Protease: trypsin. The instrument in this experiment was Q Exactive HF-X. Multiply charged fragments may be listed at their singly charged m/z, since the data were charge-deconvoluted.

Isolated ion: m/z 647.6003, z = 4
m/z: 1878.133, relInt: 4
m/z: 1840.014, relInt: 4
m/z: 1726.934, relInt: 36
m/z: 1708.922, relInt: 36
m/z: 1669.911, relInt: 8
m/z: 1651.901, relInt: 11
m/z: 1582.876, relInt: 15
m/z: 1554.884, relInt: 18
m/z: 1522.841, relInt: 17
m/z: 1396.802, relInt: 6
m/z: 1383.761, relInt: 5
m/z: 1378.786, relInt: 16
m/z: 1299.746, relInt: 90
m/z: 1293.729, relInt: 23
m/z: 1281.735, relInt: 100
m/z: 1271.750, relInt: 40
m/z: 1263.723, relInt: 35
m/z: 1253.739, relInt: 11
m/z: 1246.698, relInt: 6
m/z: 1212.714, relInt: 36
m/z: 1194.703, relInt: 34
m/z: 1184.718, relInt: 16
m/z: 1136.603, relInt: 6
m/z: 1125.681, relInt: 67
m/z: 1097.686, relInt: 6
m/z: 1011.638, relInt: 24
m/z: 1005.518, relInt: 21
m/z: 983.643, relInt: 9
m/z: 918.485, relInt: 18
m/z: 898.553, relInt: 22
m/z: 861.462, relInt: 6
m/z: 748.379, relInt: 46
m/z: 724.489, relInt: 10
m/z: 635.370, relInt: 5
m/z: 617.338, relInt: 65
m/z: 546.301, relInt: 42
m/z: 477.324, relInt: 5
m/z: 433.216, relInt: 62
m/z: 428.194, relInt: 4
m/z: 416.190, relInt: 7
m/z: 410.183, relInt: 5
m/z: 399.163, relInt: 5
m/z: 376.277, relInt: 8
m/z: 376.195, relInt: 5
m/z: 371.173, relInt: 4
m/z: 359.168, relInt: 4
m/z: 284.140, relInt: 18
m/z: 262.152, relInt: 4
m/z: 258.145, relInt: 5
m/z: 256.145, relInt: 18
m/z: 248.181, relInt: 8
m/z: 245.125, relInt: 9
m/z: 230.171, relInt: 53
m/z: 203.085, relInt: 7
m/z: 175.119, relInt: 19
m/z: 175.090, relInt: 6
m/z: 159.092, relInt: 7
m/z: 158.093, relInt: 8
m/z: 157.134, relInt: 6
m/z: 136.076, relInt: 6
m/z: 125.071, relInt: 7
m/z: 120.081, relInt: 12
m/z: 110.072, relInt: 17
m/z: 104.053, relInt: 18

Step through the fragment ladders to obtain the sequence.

The precursor is at m/z 647.6003, its charge is 4+, and its neutral mass is 2586.372 Da.

The y series is read from the C-terminus and starts from water plus a proton (19.018):
y1 175.119: +156.101 = R
y2 262.152: +87.033 = S
y3 376.195: +114.043 = N
y4 433.216: +57.021 = G
y5 546.301: +113.085 = L/I
y6 617.338: +71.037 = A
y7 748.379: +131.041 = M
y8 861.462: +113.083 = L/I
y9 918.485: +57.023 = G
y10 1005.518: +87.033 = S
From the last y ion to the intact peptide (MH+): 1581.86 = a stretch that the mass alone does not identify

Reading from the N-terminal end, the b series starts at a proton (1.007):
b2 724.489: +723.482 = a gap consistent with H + K(+229.16), after taking off the terminal +229.16
b4 898.553: +174.064 = a mass that would fit S + S
b5 1011.638: +113.085 = L/I
b6 1125.681: +114.043 = N
b7 1212.714: +87.033 = S
b8 1299.746: +87.032 = S
b9 1396.802: +97.056 = P
b10 1582.876: +186.074 = W
b11 1669.911: +87.035 = S
b12 1726.934: +57.023 = G
b13 1840.014: +113.080 = L/I

What the steps support is [723.482][174.064]LNSSPWSGLMALGNSR; they leave the rest open. Leu and Ile weigh the same, so both are written L.

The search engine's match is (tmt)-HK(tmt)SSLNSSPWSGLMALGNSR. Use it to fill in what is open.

Gap 723.482 -> (tmt)-HK(tmt) (723.480)
Gap 174.064 -> SS (174.064)
Peptide mass: 2586.374 Da (calculated).

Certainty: 99%
Explained peaks: 104.053: M immonium; 110.072: H immonium; 158.093: y1-17; 159.092: W immonium; 175.090: MA-28 internal; 175.119: y1; 203.085: MA internal; 230.171: tag ion; 245.125: y2-17; 256.145: PW-28 internal; 258.145: SGL internal; 262.152: y2; 284.140: PW internal; 359.168: y3-17; 371.173: SPW internal; 376.195: y3; 416.190: y4-17; 428.194: PWSG internal; 433.216: y4; 546.301: y5; 617.338: y6; 724.489: b2; 748.379: y7; 861.462: y8; 898.553: b4; 918.485: y9; 983.643: a5; 1005.518: y10; 1011.638: b5; 1097.686: a6; 1125.681: b6; 1184.718: a7; 1194.703: b7-18; 1212.714: b7; 1271.750: a8; 1281.735: b8-18; 1299.746: b8; 1378.786: b9-18; 1396.802: b9; 1554.884: a10; 1582.876: b10; 1651.901: b11-18; 1669.911: b11; 1708.922: b12-18; 1726.934: b12; 1840.014: b13